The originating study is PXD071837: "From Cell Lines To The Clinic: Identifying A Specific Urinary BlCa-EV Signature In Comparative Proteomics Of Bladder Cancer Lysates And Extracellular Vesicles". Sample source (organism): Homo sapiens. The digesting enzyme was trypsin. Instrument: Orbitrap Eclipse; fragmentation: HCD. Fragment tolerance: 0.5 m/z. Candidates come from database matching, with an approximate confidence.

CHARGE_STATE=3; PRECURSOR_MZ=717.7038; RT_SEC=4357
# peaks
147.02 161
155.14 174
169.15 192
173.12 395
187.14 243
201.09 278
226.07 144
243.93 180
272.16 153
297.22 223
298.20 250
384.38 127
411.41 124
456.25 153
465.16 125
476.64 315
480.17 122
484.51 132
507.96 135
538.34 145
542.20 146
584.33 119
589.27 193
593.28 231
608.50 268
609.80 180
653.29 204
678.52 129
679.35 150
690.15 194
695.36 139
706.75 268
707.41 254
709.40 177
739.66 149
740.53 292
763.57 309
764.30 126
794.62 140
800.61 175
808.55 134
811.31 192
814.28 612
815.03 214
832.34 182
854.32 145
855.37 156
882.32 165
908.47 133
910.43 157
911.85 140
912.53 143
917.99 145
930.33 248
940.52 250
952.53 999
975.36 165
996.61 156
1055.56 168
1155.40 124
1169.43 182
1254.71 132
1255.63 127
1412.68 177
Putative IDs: {"AEAGPVTLGTTVDTTHLENPK": "99%"}
Mods: none
Calculated monoisotopic mass: 2150.0855 Da
Precursor error: +1.9 ppm
Backbone bonds with an ion: 9 of 20
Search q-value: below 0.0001
Neutral mass: 2150.090 Da
Stretches of unproven order: A1-E2, P5-V6, T11-P20
Identified fragments:
y1: 147.02
y11: 1254.71
y12++: 678.52
y13: 1412.68
y13++: 706.75
y14++: 763.57
y15++: 814.28
y17++: 911.85
y18++: 940.52
b2: 201.09
b3: 272.16
y2-H2O: 226.07
a2: 173.12
y17+++ or b7-H2O: 608.50
y11 isotope: 1255.63